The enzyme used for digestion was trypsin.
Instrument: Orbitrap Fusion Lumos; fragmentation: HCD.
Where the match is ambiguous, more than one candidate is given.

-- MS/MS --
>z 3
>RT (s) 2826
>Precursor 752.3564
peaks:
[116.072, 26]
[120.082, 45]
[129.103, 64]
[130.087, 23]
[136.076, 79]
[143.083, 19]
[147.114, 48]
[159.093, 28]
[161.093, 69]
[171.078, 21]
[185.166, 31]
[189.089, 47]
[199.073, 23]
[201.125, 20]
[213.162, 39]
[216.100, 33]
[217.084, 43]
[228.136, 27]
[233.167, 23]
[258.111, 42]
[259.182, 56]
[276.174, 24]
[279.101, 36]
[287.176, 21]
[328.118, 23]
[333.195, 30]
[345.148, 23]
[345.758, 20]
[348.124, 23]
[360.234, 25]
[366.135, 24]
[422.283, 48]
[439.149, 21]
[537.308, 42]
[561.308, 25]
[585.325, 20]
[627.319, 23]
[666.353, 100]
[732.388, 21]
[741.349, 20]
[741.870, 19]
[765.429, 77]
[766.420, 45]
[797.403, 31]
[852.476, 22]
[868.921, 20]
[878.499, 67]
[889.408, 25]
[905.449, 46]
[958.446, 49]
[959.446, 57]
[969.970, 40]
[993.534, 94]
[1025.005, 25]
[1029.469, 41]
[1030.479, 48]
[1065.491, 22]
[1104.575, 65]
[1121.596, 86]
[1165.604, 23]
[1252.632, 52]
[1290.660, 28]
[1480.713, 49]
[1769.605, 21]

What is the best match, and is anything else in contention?
TSQESELNNMQDLVEDFKK 0.99

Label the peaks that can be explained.
147.114 is y1, 422.283 is y3, 537.308 is y4, 666.353 is y5, 765.429 is y6, 878.499 is y7, 993.534 is y8, 1121.596 is y9, 561.308 is y9++, 1252.632 is y10, 1480.713 is y12, 797.403 is y13++, 905.449 is y15++, 969.970 is y16++, 189.089 is b2, 889.408 is b8, 129.103 is y1-H2O, 130.087 is y1-NH3, 1104.575 is y9-NH3, 1025.005 is y17-H2O++, 171.078 is b2-H2O, 161.093 is a2, 185.166 is int LV-CO, 199.073 is int ES-H2O, 213.162 is int LV, 216.100 is int SQ, 217.084 is int ES, 228.136 is int LN, 258.111 is int QE, 276.174 is int FK, 120.082 is imm. F

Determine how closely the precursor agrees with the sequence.
With a calculated m/z of 752.3547, the error comes to +2.2 ppm.